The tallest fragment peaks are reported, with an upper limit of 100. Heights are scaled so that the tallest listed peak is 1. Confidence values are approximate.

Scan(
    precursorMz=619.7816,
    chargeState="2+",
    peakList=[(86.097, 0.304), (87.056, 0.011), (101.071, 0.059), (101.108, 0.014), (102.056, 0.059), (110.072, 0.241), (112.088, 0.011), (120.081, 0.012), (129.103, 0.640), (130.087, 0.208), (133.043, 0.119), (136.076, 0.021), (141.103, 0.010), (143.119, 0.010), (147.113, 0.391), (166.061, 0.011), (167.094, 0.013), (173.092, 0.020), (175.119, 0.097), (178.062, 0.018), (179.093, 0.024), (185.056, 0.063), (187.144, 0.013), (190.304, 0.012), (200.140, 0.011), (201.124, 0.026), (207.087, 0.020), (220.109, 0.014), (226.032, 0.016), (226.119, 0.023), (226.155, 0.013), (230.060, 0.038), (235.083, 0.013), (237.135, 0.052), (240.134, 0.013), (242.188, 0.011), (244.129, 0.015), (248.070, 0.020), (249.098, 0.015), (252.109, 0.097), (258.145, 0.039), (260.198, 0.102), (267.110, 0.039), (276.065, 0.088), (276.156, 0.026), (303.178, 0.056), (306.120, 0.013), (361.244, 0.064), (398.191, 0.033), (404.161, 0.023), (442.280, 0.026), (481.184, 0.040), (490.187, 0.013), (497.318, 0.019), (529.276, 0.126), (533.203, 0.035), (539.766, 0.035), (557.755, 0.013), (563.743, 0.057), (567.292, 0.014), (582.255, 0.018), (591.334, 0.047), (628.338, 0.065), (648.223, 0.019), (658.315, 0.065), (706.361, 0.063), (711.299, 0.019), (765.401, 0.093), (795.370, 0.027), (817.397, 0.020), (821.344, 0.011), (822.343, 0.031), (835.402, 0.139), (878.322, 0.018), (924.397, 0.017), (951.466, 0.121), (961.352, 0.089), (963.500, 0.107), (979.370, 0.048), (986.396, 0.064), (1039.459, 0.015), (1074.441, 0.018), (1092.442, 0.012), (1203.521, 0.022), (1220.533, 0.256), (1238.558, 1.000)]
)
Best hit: QM[+15.9949]QSEEETIK, 30%; other, 70%
Observed mass: 1237.549 Da
Ions assigned:
ion	m/z
precursor	1238.56
y1-H2O	129.10
y1	147.11
immonium L/I	86.10
y1-NH3	130.09
y7	835.40
y2	260.20
b8-H2O	961.35
y3	361.24
a1	101.07
immonium E	102.06
b8	979.37
b3	404.16
y7-H2O	817.40
b9-H2O	1074.44
b7	878.32
immonium K	101.11
b9	1092.44
y2-H2O	242.19

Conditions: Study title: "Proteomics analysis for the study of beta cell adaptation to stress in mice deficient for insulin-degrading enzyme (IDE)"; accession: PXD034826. Organism: Mus musculus. Experimental condition: strain: NOD; material: pancreatic islets. The digest was prepared with trypsin. Which instrument? timsTOF. Processing: isotope clusters collapsed and converted to charge 1; other peaks left as measured.